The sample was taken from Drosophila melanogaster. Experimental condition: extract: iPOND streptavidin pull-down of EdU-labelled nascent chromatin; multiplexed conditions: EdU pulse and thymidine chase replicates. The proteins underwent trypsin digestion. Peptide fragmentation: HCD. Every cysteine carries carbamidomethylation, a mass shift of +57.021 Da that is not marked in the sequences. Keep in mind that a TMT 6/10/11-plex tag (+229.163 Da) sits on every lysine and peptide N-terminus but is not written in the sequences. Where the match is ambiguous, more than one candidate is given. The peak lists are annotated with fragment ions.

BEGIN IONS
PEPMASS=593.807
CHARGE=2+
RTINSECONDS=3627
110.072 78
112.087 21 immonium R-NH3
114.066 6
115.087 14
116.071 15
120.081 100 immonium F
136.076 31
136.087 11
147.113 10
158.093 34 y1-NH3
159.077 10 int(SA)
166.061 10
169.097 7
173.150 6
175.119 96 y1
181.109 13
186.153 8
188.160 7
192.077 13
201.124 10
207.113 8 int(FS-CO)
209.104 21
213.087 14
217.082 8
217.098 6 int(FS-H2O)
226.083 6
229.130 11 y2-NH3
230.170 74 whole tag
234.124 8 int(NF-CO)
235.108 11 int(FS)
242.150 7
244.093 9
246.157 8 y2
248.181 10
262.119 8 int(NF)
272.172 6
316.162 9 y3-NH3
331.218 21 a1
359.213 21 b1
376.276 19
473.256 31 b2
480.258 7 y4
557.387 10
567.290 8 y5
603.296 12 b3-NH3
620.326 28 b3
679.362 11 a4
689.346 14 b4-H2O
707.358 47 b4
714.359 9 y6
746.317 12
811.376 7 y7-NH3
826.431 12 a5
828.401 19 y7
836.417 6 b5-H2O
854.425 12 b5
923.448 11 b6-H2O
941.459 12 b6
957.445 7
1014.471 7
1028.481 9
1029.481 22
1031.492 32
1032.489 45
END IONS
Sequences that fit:
- ENFSFSAR 99%
PTMs: only the fixed ones; Elemental formula: C50[13C]4H80N13[15N]O16; Matched intensity: 59%; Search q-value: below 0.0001; From protein: Toutatis, isoform E (tou, A8DYA3); Residues: 1012-1019